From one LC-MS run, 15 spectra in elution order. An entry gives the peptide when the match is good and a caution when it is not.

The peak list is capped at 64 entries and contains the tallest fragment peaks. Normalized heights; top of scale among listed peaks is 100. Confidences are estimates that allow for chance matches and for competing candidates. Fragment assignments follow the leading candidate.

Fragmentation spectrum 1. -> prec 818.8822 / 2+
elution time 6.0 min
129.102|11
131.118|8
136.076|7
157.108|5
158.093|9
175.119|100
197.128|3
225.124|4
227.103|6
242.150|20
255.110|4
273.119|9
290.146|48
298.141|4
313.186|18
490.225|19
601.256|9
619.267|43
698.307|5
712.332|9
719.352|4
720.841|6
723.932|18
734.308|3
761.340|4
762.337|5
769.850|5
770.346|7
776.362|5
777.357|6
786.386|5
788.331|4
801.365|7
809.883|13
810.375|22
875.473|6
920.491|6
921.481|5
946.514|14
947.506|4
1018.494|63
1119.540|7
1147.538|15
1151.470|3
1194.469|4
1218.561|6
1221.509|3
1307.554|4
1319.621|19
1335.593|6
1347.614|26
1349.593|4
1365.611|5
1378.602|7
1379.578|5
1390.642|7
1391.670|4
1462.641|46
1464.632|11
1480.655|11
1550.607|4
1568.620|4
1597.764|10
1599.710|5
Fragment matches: y1 175.119, b9 1018.494, y2 290.146, b13 1462.641, y5 619.267, b12 1347.614, parent-NH3 2+ 810.375, b2 242.150, y4 490.225, a12 1319.621, b3 313.186, b10 1147.538, parent-H2O 2+ 809.883, y2-NH3 273.119, y1-NH3 158.093, y5-H2O 601.256, a10 1119.540, b11 1218.561, y12 2+ 698.307, y13 2+ 762.337, y1-H2O 157.108, b2-NH3 225.124, y11-NH3 1307.554, y10-NH3 1194.469
Interpretation: IQALQQQADEAEDR with a sodium ion in place of a proton (+21.982 Da); the site is not settled
Certainty: 90%

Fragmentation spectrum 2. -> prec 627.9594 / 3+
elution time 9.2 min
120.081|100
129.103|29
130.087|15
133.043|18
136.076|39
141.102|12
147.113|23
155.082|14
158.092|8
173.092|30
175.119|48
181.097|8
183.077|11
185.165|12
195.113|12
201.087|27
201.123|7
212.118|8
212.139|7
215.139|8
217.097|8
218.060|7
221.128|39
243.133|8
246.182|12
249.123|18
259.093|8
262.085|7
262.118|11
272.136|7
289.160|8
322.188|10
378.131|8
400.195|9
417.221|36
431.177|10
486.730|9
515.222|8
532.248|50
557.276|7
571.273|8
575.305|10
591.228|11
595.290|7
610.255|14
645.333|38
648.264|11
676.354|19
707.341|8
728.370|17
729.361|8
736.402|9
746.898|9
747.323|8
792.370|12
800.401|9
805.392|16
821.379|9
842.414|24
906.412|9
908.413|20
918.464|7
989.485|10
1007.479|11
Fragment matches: y1-H2O 129.103, y1 147.113, y6 676.354, immonium C(cam) 133.043, y7 805.392, y1-NH3 130.087, y2 246.182, b5 648.264, y5 575.305, b6 747.323, y8 918.464
Interpretation: KM[Carbamidomethyl]EDSVGC[Carbamidomethyl]LETAEEVK
Certainty: 10%
Next best: [Carbamidomethyl]-KMEDSVGC[Carbamidomethyl]LETAEEVK 10%; K[Carbamidomethyl]MEDSVGC[Carbamidomethyl]LETAEEVK 10%; KME[Carbamidomethyl]DSVGC[Carbamidomethyl]LETAEEVK 5%

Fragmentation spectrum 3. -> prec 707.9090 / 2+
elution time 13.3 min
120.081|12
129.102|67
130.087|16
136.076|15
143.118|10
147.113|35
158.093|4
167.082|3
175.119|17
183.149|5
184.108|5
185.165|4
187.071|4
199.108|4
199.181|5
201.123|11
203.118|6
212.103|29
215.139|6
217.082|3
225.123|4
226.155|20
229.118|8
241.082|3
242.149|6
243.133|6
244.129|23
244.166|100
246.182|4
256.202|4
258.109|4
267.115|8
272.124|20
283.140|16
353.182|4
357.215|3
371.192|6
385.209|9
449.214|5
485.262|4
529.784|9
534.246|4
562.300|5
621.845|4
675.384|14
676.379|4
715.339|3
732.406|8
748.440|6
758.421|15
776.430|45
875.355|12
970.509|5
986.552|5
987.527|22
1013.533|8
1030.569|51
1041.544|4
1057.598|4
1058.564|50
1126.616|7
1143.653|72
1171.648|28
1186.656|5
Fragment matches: y2 244.166, a10 1143.653, y1-H2O 129.102, a9 1030.569, b9 1058.564, b6 776.430, y1 147.113, internal-PN 212.103, b10 1171.648, b8 987.527, y2-H2O 226.155, y1-NH3 130.087, internal-PNA 283.140, immonium Y 136.076, b6-H2O 758.421, b5 675.384, b9 2+ 529.784, internal-EI 243.133, internal-LT 215.139, a6 748.440, internal-PN-CO 184.108, b8-NH3 970.509, b4 562.300, b3 449.214, internal-TP 199.108, b9-NH3 1041.544, b8-H2O 2+ 485.262, internal-EI-H2O 225.123
Interpretation: RYEILTPNAIPK
Certainty: 99%
Modified residues: none
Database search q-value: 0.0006

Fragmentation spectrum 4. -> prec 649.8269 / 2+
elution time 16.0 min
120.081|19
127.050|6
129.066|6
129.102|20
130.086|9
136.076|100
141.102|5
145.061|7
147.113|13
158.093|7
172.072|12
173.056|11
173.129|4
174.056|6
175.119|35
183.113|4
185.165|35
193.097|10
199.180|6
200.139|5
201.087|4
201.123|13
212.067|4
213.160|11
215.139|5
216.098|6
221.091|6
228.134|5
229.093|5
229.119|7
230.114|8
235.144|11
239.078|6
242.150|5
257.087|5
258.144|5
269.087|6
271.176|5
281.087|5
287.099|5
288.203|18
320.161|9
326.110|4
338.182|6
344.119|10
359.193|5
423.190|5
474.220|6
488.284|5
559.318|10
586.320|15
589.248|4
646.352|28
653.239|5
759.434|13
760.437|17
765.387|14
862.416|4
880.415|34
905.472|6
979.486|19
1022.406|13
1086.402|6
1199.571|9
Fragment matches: immonium Y 136.076, y1 175.119, y7 880.415, a2 129.102, y8 979.486, immonium F 120.081, y6 765.387, y10 1199.571, b3 320.161, y1-NH3 158.093
Interpretation: VGYVDDTQFVR
Certainty: 99%
Modified residues: none
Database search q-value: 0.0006

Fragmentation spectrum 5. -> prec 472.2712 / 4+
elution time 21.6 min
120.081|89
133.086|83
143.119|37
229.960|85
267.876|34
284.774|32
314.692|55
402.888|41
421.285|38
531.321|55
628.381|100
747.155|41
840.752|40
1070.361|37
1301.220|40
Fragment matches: y5 628.381, y5 2+ 314.692, y4 531.321
Interpretation: AM[Oxidation]ALLTALLQGASPVERK at M+1
Certainty: 30%

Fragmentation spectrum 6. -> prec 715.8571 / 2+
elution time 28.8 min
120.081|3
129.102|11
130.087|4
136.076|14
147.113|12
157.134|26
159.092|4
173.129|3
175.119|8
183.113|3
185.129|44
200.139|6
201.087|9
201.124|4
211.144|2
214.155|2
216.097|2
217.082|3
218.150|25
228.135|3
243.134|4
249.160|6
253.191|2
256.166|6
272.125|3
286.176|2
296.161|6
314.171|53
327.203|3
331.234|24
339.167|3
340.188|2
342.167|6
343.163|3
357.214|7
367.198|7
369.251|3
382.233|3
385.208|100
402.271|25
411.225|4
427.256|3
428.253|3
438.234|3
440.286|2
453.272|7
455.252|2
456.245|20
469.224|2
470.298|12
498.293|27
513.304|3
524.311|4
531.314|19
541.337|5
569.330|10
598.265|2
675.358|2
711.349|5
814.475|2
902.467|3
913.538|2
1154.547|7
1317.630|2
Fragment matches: immonium Y 136.076, y1 175.119, y9 1154.547, a2 249.160, y5 711.349, y3 469.224, y4 598.265
Interpretation: IYSENIIEMYR
Certainty: 75%

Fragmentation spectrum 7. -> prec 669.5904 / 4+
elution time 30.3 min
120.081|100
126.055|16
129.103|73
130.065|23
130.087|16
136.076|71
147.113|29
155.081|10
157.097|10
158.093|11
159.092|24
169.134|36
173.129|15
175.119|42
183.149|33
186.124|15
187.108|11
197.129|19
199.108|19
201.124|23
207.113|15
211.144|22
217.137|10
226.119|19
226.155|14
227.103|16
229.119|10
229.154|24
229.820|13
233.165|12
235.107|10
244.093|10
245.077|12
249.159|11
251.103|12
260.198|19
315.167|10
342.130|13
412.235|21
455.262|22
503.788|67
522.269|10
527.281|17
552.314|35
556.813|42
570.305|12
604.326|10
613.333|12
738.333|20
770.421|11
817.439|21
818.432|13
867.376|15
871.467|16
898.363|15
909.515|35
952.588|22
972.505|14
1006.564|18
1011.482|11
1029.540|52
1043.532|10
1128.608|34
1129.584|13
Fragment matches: y1-H2O 129.103, y1 147.113, immonium W 159.092, y7 817.439, b3 412.235, y2 260.198, y1-NH3 130.087, b2 226.155, y9 1043.532, y9 2+ 522.269
Interpretation: PKWPPEDEISKPEVPEDVDLDLK
Certainty: 85%
Modified residues: none
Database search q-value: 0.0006

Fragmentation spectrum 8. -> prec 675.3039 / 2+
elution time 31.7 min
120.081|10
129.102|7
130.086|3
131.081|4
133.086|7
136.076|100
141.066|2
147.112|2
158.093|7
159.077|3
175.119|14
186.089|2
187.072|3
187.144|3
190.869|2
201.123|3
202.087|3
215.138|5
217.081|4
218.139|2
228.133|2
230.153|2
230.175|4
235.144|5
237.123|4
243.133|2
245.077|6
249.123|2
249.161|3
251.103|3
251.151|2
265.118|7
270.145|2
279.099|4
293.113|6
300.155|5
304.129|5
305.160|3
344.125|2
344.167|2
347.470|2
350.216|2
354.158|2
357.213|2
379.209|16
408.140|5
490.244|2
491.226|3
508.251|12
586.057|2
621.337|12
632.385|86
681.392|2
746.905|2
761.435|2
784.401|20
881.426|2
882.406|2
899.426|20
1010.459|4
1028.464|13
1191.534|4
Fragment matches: immonium Y 136.076, y7 899.426, y6 784.401, y3 379.209, y1 175.119, y8 1028.464, y5 621.337, y4 508.251, immonium F 120.081, y1-NH3 158.093, internal-TY 265.118, internal-ED 245.077, internal-YE 293.113, internal-YED 408.140, b3-H2O 304.129, internal-LEG 300.155, internal-LE-CO 215.138, internal-TY-CO 237.123, internal-ED-CO 217.081, y8-H2O 1010.459, a2 131.081, y9 1191.534, internal-DY 279.099, y4-NH3 491.226, b2 159.077, internal-DY-CO 251.103, y2-NH3 305.160, internal-EG 187.072, internal-LE 243.133, b2-H2O 141.066, y7-NH3 882.406, y4-H2O 490.244
Interpretation: GTYEDYLEGFR
Certainty: 99%
Modified residues: none
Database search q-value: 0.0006

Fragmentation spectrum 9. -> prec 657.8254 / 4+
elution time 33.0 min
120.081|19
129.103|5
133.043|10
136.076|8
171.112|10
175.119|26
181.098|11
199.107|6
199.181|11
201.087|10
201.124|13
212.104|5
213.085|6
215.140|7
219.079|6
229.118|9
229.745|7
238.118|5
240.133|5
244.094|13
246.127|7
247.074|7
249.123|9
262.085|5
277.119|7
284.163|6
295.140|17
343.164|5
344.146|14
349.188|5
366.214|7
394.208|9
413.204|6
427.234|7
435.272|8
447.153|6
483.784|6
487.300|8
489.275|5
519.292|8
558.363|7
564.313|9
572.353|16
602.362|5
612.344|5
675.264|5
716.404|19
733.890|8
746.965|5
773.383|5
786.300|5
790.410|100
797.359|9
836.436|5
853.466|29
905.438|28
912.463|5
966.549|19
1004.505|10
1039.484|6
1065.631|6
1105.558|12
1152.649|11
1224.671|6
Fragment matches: y6 853.466, y1 175.119, y7 966.549, y5 716.404, b3 344.146, a2 201.124, y9 1152.649, immonium C(cam) 133.043, b2 229.118, y12 2+ 733.890, y6 2+ 427.234, y7 2+ 483.784, internal-EDMA 447.153, y10 2+ 612.344, y15-NH3 2+ 912.463, b6 675.264, y4 602.362, y3 489.275, y6-NH3 836.436
Interpretation: VEDMAELTC[Carbamidomethyl]LNEASVLHNLK[Carbamidomethyl]ER
Certainty: 70%
Next best: VEDMAELTC[Carbamidomethyl]LNEASVLHNLKE[Carbamidomethyl]R 15%

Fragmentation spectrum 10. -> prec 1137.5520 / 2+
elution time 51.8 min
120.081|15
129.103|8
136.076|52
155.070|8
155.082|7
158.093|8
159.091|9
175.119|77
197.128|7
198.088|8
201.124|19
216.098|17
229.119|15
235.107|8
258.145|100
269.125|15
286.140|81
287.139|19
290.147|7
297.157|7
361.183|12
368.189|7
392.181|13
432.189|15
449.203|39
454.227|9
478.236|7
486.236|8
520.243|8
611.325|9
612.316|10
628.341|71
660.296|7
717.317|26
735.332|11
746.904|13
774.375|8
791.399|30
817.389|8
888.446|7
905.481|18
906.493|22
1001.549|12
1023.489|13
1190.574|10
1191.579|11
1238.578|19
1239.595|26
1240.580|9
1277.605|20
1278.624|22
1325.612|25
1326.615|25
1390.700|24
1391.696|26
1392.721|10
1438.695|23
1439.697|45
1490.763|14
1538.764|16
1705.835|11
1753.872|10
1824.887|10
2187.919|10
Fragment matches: a2 258.145, b2 286.140, y1 175.119, y6 628.341, immonium Y 136.076, b3 449.203, y7 791.399, b6-H2O 717.317, internal-TV 201.124, internal-NT 216.098, y3 361.183, b6 735.332, y12 1240.580, internal-PGIAD 454.227, y6-NH3 611.325, y1-NH3 158.093, b4 520.243, y7-NH3 774.375, internal-YA 235.107, internal-NT-H2O 198.088, y2 290.147, internal-PG 155.082
Interpretation: [Carbamidomethyl]-DLYANTVLSGGSTM[Oxidation]YPGIADR
Certainty: 40%

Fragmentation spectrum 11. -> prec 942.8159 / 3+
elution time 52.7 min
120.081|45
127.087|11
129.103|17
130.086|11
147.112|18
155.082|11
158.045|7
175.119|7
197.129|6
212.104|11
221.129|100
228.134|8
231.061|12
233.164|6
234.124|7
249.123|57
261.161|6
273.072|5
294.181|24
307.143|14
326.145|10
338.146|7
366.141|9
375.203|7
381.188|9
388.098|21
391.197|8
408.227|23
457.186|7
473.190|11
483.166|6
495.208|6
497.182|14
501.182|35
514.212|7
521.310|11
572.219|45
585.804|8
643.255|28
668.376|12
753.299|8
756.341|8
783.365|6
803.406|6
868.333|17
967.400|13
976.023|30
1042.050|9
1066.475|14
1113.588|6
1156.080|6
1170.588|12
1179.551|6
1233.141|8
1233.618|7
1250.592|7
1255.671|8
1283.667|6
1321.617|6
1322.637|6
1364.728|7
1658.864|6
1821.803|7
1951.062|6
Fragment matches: a2 221.129, b2 249.123, immonium F 120.081, y17 2+ 976.023, y2 294.181, y3 408.227, y1 147.112, y1-H2O 129.103, y5 668.376, y1-NH3 130.086, y4 521.310, internal-GPG 212.104, internal-GP-CO 127.087, internal-GP 155.082, internal-LN 228.134, y3-NH3 391.197, y23 2+ 1233.141, y12 1364.728, internal-FLN 375.203, y21 2+ 1156.080, y4 2+ 261.161, y17 1951.062
Interpretation: TFIGPGGN[Deamidated]MPGYLRPETAQGIFLNFK
Certainty: 80%

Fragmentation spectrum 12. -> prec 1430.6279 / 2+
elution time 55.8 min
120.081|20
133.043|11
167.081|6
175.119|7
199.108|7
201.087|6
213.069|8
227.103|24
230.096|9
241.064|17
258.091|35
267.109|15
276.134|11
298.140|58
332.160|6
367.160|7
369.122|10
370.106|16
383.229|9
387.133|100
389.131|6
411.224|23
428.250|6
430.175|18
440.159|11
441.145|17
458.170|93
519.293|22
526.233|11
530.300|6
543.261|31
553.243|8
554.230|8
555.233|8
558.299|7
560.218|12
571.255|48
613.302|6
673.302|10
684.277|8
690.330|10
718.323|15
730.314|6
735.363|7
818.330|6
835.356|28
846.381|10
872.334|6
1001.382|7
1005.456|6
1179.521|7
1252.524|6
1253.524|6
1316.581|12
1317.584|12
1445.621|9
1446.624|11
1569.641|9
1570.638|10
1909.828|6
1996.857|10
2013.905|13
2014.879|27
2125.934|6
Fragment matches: b3 387.133, b4 458.170, internal-PEA 298.140, b5 571.255, b2 258.091, a5 543.261, y17 2014.879, internal-PE 227.103, internal-PEAL 411.224, immonium F 120.081, a4 430.175, b6 718.323, a1 133.043, b4-H2O 440.159, internal-FQ 276.134, y17-H2O 1996.857, a6 690.330, b7 846.381, b3-H2O 369.122, a2 230.096, b5-H2O 553.243, internal-PE-CO 199.108, internal-EA 201.087
Interpretation: C[Carbamidomethyl]PEALFQPC[Carbamidomethyl]FLGM[Oxidation]ESC[Carbamidomethyl]GIHKTTFN
Certainty: 90%
Modified residues: carbamidomethylation on C1, carbamidomethylation on C9, oxidation on M13 and carbamidomethylation on C16
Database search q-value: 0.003

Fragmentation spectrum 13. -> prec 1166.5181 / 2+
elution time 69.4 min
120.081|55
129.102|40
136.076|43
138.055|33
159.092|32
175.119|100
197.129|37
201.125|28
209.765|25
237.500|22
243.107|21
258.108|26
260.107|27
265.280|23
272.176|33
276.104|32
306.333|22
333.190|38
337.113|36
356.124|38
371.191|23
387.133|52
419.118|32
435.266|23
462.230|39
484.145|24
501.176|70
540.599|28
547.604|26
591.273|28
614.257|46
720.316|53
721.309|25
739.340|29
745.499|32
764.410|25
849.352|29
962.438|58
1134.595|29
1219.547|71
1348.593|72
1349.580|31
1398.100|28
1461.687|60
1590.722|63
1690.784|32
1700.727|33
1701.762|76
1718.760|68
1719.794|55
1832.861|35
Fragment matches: y1 175.119, y14-NH3 1701.762, y11 1348.593, y10 1219.547, b4 501.176, y14 1718.760, y13 1590.722, y12 1461.687, y8 962.438, y6 720.316, b3 387.133, b5 614.257, y4 462.230, y3 333.190, b2 276.104, y7 849.352, y5 591.273, internal-QE 258.108, b4-NH3 484.145, internal-IQE 371.191
Interpretation: M[Oxidation]QQ[Ammonia-loss]NIQELEEQLEEEESAR
Certainty: 55%
Next best: M[Oxidation]QQN[Ammonia-loss]IQELEEQLEEEESAR 15%; M[Oxidation]Q[Ammonia-loss]QNIQELEEQLEEEESAR 5%

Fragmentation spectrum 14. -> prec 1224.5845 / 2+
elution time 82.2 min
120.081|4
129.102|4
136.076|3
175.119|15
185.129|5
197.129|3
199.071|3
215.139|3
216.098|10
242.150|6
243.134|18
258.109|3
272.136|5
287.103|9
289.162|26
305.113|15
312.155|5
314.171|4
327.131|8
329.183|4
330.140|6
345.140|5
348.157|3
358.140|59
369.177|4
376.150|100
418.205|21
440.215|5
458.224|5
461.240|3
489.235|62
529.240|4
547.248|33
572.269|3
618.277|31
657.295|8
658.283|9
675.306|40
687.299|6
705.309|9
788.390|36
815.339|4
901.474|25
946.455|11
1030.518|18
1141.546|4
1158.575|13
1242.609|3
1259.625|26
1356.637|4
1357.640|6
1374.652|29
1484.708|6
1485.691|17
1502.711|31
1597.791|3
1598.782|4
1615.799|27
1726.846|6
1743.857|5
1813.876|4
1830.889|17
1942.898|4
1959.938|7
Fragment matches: b12 1502.711, b11 1374.652, b13 1615.799, b12-NH3 1485.691, y1 175.119, y8 946.455, y6-NH3 687.299, b12-H2O 1484.708, b11-H2O isotope 1357.640, b11-H2O 1356.637, b13-NH3 1598.782, b13-H2O 1597.791
Interpretation: KMAQQM[Carbamidomethyl]LDLEEQLEEEEAAR
Certainty: 20%
Next best: KMAQQMLDLEE[Carbamidomethyl]QLEEEEAAR 5%; KM[Carbamidomethyl]AQQMLDLEEQLEEEEAAR 5%

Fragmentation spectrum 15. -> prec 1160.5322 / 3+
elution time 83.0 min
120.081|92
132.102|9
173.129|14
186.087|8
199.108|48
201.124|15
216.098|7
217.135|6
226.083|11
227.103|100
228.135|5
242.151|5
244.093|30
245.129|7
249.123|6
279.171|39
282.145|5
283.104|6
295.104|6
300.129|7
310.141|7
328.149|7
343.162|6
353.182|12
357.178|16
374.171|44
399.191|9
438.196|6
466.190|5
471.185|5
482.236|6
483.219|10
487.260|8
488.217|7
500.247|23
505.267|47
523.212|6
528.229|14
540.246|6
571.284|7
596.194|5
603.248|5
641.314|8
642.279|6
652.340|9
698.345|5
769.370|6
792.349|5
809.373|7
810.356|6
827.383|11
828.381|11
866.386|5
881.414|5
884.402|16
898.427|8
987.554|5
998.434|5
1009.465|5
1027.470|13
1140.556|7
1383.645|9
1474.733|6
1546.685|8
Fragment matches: internal-PE 227.103, immonium F 120.081, internal-PT 199.108, y4 505.267, internal-FPE 374.171, y2 279.171, internal-QD 244.093, b5 500.247, internal-LQD 357.178, b2 201.124, internal-PTEAE 528.229, a2 173.129, b10 1027.470, b8 isotope 828.381, b8 827.383, b5-NH3 483.219, y5 652.340, y1 132.102, internal-PTEA 399.191, b13 1383.645, internal-GQ 186.087, b9 898.427, y4-H2O 487.260, internal-PTEAEL 641.314, internal-GQN 300.129, internal-QD-CO 216.098, internal-FP 245.129, internal-PTE 328.149, internal-LQDM 488.217, internal-PTE-H2O 310.141, b8-H2O 809.373, b11 1140.556, internal-NEV 343.162, b5-H2O 482.236, internal-FP-CO 217.135, b10-H2O 1009.465, b7 698.345, internal-IN 228.135, internal-LQ 242.151
Interpretation: SLGQNPTEAELQDMINEVDADGNGTIDFPEFL
Certainty: 90%
Modified residues: none
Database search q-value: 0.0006

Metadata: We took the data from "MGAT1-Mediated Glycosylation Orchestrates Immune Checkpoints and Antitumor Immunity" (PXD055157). Organism(s): Homo sapiens. The sample: strain: MDA-MB-468; material: cell lysate; extract: anti-Flag immunopurification, on-bead digest. Digestion was done with trypsin. MS/MS on Q Exactive Plus, fragmentation by HCD.